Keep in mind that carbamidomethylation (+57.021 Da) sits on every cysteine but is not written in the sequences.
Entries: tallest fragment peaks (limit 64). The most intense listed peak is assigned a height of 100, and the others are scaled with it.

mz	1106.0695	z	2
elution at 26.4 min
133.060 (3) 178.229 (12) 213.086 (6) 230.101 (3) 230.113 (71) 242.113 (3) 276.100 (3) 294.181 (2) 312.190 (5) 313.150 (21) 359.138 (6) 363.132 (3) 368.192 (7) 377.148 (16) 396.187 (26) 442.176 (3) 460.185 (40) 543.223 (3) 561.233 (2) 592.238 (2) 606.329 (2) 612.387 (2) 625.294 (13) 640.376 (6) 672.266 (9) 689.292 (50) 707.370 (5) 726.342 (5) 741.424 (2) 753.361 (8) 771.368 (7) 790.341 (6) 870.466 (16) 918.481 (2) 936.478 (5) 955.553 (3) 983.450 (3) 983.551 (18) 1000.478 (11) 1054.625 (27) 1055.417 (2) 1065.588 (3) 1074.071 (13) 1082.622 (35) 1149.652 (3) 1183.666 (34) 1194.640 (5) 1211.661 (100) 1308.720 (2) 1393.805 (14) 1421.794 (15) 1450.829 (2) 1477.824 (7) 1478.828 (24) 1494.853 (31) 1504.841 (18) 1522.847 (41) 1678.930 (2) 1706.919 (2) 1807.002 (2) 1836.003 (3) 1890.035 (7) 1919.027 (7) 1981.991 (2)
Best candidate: RLLQETELVEPLTPSGAM[Oxidation]PN
Estimated confidence: 0.99
Other contenders: n/a
Chemical formula: C95H159N25O33S
Calculated mass: 2210.1253 Da
Mass error: -0.4 ppm
Backbone bonds with an ion: 14 of 19
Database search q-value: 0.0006
From protein: Receptor tyrosine-protein kinase erbB-2 (ERBB2, P04626)
Taxon: Homo sapiens
Neutral mass: 2210.124 Da
Termini: one end was not made by the enzyme
Order not shown by the fragments: R1-E5, G16-A17
Peak identities: {"y1": 133.060, "y2-17": 213.086, "y2": 230.113, "int(PSG)": 242.113, "int(GAM[Oxidation])": 276.100, "int(PLT-18)": 294.181, "int(PLT)": 312.190, "y3-64": 313.150, "y3-18": 359.138, "int(SGAM[Oxidation])": 363.132, "y3": 377.148, "int(PSGAM[Oxidation])": 460.185, "y6": 592.238, "b10^2": 606.329, "y7-64": 625.294, "b5": 640.376, "y7-17": 672.266, "y7": 689.292, "y8-64": 726.342, "b6": 741.424, "y8": 790.341, "b7": 870.466, "y10-64": 936.478, "a8": 955.553, "y10-17": 983.450, "b8": 983.551, "y10": 1000.478, "a9": 1054.625, "b9-17": 1065.588, "prec-64^2": 1074.071, "b9": 1082.622, "a10": 1183.666, "b10-17": 1194.640, "b10": 1211.661, "b11": 1308.720, "a12": 1393.805, "b12": 1421.794, "a13": 1494.853, "b13-18": 1504.841, "b13": 1522.847, "a15": 1678.930, "b15": 1706.919}

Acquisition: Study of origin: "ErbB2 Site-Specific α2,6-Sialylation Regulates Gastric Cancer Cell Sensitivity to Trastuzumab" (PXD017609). Sample species: Homo sapiens. Conditions of this sample: material: ErbB2 immunoprecipitate, gel band. The proteins had been digested by trypsin. Instrument: Orbitrap Fusion, HCD.